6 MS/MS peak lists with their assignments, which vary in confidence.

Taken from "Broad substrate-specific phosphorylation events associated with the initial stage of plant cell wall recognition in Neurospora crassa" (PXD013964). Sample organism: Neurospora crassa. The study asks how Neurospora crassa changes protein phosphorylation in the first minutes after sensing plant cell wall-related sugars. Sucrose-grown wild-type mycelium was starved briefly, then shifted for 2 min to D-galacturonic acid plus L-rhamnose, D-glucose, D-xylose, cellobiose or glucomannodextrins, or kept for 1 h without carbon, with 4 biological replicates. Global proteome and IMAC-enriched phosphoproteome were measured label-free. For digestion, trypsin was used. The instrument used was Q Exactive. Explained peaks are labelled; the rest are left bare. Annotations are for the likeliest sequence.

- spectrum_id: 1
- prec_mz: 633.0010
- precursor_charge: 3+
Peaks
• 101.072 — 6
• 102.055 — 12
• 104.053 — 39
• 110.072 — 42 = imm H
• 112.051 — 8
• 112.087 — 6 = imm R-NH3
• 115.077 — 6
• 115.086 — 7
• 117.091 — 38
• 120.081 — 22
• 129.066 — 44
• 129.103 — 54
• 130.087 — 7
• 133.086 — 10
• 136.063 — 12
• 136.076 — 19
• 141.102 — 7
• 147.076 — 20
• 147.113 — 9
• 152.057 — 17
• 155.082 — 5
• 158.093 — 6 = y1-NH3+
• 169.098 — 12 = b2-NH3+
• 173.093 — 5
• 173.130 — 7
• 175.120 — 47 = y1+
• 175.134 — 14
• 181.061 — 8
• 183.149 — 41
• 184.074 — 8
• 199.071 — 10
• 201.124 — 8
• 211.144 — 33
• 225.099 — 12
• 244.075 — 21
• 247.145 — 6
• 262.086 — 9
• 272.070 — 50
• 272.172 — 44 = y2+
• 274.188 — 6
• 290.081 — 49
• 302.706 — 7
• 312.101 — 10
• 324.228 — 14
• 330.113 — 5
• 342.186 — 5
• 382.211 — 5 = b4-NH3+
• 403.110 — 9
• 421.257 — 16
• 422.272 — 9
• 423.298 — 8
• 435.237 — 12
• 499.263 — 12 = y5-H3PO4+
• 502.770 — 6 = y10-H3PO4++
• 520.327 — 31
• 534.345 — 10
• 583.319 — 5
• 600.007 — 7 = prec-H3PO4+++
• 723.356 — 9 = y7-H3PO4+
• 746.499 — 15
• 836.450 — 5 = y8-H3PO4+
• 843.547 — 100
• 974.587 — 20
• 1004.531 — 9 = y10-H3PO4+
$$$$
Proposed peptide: KGVNGPIKPALSHSAS[+79.9663]PR selected as M+1 (40%); alternatively KGVNGPIKPALSHS[+79.9663]ASPR selected as M+1 (40%); alternatively KGVNGPIKPALS[+79.9663]HSASPR selected as M+1 (5%)
Taxon: Neurospora crassa | Measured neutral mass: 1895.981 Da (M+1 peak)

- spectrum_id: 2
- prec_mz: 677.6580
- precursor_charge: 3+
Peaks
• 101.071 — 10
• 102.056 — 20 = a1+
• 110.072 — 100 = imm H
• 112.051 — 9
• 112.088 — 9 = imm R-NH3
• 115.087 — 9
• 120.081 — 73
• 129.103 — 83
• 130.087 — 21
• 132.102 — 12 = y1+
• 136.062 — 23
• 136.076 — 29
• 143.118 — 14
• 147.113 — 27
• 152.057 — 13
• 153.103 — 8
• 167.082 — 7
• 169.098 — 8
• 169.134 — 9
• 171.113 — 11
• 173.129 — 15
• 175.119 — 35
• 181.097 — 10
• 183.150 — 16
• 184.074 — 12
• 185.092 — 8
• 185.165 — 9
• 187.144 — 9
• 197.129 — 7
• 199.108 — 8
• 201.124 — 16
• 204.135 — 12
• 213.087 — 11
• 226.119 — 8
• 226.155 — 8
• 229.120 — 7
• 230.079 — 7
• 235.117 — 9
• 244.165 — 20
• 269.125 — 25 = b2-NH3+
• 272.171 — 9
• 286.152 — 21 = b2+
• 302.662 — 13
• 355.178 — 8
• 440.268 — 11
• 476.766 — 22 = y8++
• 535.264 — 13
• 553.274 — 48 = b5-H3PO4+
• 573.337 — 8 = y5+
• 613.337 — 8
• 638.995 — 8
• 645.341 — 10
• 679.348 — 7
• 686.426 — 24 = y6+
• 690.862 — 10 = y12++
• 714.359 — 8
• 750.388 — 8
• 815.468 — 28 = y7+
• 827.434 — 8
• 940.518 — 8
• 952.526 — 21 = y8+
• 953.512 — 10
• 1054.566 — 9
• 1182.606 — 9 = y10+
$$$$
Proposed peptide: ERPST[+79.9663]PTTEHELRVDAL (70%); alternatively ERPS[+79.9663]TPTTEHELRVDAL (25%)
Taxon: Neurospora crassa | Measured neutral mass: 2029.952 Da

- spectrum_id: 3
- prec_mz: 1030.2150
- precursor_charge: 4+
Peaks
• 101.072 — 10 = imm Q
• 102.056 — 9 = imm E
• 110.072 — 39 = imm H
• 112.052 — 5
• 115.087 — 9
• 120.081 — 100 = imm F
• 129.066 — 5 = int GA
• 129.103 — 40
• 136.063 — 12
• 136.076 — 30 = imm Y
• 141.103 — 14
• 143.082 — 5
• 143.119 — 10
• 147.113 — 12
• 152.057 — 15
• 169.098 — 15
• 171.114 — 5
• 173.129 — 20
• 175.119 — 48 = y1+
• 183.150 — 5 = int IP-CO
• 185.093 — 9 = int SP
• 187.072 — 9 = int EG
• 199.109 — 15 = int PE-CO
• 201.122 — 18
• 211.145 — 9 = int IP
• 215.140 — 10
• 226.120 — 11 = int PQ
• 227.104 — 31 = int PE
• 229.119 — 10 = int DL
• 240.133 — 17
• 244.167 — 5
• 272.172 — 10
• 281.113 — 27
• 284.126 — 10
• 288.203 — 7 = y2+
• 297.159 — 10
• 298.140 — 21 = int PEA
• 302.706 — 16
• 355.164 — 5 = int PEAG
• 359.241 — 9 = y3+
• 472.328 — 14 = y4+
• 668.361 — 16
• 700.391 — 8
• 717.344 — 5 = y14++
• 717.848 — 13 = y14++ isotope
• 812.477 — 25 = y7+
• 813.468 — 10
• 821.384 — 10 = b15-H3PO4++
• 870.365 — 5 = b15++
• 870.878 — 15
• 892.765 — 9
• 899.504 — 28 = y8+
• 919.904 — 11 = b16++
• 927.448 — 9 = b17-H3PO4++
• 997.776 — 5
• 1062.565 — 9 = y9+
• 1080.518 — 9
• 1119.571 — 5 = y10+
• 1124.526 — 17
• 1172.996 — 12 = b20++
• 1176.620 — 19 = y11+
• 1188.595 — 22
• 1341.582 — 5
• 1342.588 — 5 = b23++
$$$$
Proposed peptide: RGS[+79.9663]MEGADLEEFSHLVLYDDIPEAGEGGYSPQDLALR selected as M+1 (75%); alternatively RGSMEGADLEEFS[+79.9663]HLVLYDDIPEAGEGGYSPQDLALR selected as M+1 (15%)
Taxon: Neurospora crassa | Measured neutral mass: 4116.831 Da (M+1 peak)

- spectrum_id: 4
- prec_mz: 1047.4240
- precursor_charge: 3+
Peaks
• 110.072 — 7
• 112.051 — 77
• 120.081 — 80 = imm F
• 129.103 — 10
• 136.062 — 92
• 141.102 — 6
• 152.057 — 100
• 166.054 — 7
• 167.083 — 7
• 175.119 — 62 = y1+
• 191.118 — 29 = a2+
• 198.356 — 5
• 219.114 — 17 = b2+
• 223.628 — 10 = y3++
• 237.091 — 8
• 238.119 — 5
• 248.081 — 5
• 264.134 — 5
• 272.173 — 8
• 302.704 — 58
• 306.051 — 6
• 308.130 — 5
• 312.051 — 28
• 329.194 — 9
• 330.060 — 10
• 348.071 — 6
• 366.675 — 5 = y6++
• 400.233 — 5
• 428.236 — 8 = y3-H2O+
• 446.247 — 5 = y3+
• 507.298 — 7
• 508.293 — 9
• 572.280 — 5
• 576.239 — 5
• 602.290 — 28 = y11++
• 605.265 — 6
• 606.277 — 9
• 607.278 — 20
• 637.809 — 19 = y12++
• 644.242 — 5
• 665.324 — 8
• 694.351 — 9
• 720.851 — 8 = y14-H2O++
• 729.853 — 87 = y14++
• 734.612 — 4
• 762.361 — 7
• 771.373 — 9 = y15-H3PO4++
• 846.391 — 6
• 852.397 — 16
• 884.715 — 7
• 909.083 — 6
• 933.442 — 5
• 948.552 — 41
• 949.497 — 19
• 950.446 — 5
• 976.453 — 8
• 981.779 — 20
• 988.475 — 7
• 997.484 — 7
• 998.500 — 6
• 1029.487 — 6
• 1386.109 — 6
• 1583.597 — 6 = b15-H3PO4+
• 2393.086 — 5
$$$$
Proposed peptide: FAGDGEEEDGARS[+79.9663]VT[+79.9663]PSAPSSVTNGDRDR selected as M+1 (85%)
Modifications: phosphorylation on S13 and phosphorylation on T15 | Chemical formula: C119H189N39O57P2 | Taxon: Neurospora crassa | Measured neutral mass: 3139.250 Da (M+1 peak)

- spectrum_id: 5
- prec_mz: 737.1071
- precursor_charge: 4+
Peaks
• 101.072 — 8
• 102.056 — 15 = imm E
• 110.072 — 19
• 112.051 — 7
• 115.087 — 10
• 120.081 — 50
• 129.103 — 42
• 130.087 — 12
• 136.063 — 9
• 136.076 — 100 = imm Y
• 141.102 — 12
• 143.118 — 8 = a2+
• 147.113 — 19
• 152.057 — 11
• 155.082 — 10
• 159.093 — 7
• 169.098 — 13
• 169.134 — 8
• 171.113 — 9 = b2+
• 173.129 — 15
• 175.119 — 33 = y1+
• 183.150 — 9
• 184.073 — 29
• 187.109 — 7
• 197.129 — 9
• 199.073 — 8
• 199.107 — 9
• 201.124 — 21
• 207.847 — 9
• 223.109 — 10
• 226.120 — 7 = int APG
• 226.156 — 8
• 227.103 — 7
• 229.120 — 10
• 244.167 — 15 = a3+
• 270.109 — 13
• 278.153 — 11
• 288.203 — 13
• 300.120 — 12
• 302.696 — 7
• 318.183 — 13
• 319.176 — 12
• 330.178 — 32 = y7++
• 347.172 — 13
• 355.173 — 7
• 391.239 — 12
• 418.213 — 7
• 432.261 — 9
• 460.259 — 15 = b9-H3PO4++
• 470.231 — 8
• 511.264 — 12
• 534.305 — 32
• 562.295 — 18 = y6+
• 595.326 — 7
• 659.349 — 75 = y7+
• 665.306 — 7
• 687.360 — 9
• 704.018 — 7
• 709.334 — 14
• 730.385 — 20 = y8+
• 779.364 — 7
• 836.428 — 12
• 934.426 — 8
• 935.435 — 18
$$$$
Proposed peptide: LGTDT[+79.9663]PPVRPVSAYSLTESYAPGAGTTR selected as M+1 (45%); alternatively LGT[+79.9663]DTPPVRPVSAYSLTESYAPGAGTTR selected as M+1 (10%); alternatively LGTDTPPVRPVS[+79.9663]AYSLTESYAPGAGTTR selected as M+1 (10%); alternatively LGTDTPPVRPVSAYSLTESY[+79.9663]APGAGTTR selected as M+1 (5%)
Measured neutral mass: 2944.399 Da (M+1 peak)

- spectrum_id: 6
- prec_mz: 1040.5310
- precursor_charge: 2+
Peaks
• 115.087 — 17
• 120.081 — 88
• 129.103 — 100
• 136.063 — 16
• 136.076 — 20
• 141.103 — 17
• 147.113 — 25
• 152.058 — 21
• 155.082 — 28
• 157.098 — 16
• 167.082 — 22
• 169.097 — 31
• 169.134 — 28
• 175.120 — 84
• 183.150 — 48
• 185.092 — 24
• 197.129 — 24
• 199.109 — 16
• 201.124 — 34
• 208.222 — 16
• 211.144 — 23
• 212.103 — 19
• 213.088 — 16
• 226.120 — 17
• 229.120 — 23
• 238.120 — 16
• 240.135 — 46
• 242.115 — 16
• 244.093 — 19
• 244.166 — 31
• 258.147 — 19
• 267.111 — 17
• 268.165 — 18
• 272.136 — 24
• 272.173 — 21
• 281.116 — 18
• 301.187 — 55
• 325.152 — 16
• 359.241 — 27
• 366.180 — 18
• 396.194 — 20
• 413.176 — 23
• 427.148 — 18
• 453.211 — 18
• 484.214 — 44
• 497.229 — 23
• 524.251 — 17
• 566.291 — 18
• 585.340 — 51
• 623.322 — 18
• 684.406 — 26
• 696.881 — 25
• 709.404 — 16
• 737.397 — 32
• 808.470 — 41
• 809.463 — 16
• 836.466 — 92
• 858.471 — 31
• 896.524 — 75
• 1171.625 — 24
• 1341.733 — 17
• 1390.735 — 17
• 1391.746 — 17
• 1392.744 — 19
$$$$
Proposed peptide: no confident match
Measured neutral mass: 2079.047 Da